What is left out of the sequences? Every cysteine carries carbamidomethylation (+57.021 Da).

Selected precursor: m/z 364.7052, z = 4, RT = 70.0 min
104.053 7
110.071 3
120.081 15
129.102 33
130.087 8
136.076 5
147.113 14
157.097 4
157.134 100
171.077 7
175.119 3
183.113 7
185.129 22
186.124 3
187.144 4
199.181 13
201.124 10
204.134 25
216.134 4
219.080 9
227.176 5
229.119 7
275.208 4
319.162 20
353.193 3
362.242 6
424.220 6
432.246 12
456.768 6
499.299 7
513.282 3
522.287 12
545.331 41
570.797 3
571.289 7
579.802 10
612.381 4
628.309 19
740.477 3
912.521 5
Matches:
  AILDMGDKIHSKK	very high
Elemental formula: C63H110N18O19S; Intensity explained: 63%; Bond coverage: 10 of 12; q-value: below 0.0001; Protein: Propionyl-CoA carboxylase alpha chain, mitochondrial (pcca-1, Q19842); Residues: 156-168; Taxon: Caenorhabditis elegans; Observed mass: 1454.792 Da
Identified fragments: immonium M (104.053), immonium H (110.071), y1-H2O (129.102), y1-NH3 (130.087), y1 (147.113), a2 (157.134), b2 (185.129), int(IL-CO) (199.181), int(LD-CO) (201.124), int(SK) (216.134), int(IL) (227.176), int(LD) (229.119), y2 (275.208), int(HSK) (353.193), y3 (362.242), y8++ (456.768), y4 (499.299), y9-H2O++ (513.282), y9++ (522.287), y10-H2O++ (570.797), y10-NH3++ (571.289), y10++ (579.802), y5 (612.381), y6 (740.477), y8 (912.521)

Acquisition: This one is from Caenorhabditis elegans. Sample conditions: material: whole animals, neuronal proteins labelled by TurboID; genotype: pan-neuronal pkc-1(A160E) gain of function; pan-neuronal TurboID; time: young adult; extract: streptavidin-enriched proteins, total peptides. Proteins were proteolysed with trypsin. Instrument: Q Exactive HF, HCD.